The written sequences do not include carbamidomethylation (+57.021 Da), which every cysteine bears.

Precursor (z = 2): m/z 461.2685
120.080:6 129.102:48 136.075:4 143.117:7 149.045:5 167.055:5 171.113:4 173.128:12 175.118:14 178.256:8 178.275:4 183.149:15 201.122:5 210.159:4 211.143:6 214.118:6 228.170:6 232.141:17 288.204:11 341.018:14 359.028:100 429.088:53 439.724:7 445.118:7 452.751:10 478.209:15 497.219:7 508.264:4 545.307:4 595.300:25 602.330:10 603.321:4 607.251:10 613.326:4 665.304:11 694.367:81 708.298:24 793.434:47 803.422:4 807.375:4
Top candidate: KVVSFWR
Assignment confidence: confident, 99%
Elemental formula: C45H68N12O9
Cleavages seen: 5 of 6
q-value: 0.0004
Protein: Epoxide hydrolase 1 (Ephx1, Q9D379)
Organism: Mus musculus
Observed mass: 920.522 Da
Ions assigned:
y_1 175.118
y_3 508.264
y_4 595.300
y_5 694.367
y_6 793.434
b_2 228.170
b_2-H2O 210.159
b_2-NH3 211.143
precursor-NH3++ 452.751
imm. F 120.080

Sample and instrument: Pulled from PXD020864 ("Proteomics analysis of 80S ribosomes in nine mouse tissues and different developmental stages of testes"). The origin of the sample is Mus musculus. Protease used: trypsin. MS instrument: Orbitrap Fusion Lumos | fragmentation: HCD.